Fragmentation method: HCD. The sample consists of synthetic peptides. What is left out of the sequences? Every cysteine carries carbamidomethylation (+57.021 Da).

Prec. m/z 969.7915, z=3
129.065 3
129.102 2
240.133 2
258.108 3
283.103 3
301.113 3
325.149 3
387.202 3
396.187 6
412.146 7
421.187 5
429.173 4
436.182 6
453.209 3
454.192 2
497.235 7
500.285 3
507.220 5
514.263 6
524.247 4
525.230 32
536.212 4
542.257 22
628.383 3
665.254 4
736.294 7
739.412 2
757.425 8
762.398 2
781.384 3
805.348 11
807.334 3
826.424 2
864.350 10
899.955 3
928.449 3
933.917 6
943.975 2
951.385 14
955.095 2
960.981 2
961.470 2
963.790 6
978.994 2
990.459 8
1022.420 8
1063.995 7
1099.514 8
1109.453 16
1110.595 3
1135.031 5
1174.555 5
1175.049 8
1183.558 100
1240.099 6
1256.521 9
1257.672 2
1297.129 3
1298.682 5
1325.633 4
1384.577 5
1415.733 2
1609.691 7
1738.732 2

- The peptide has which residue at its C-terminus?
  Lysine (K)

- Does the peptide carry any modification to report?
  None.

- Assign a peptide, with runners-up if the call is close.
  GAEGNLPAAFLKEPQGAFSASGAAEDCNK
Probability: 0.99
Other candidates: none found

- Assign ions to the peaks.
  129.07 is b2, 129.10 is y1-H2O, 240.13 is int. PAA, 258.11 is b3, 283.10 is int. EGN-H2O, 301.11 is int. EGN, 387.20 is int. PAAF, 412.15 is b5-NH3, 421.19 is y3, 429.17 is b5, 500.29 is int. PAAFL, 514.26 is a6, 524.25 is b6-H2O, 525.23 is b6-NH3, 536.21 is y4, 542.26 is b6, 628.38 is int. PAAFLK, 665.25 is y5, 736.29 is y6, 762.40 is b15++, 781.38 is b9, 805.35 is y16++, 807.33 is y7, 826.42 is b17++, 864.35 is y8, 899.96 is b18++, 928.45 is b10, 933.92 is y18++, 951.39 is y9, 963.79 is parent-H2O+++, 978.99 is b20++, 990.46 is y19++, 1022.42 is y10, 1064.00 is y20++, 1099.51 is y21++, 1109.45 is y11, 1135.03 is y22++, 1174.56 is y23-H2O++, 1175.05 is y23-NH3++, 1183.56 is y23++, 1240.10 is y24++, 1256.52 is y12, 1297.13 is y25++, 1298.68 is b13, 1325.63 is y26++, 1384.58 is y14, 1609.69 is y16, 1738.73 is y17

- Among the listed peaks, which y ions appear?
  y3, y4, y5, y6, y7, y8, y9, y10, y11, y12, y14, y16, y17, y18, y19, y20, y21, y22, y23, y24, y25 and y26.

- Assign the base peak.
  The peak at m/z 1183.558 is y23++: the last 23 residues (PAAFLKEPQGAFSASGAAEDCNK), charge 2+.

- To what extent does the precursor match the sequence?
  The calculated value is m/z 969.7908, and the resulting error is +0.8 ppm.

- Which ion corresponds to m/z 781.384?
  m/z 781.384 is labelled b9, which refers to the first 9 residues (GAEGNLPAA), charge 1+.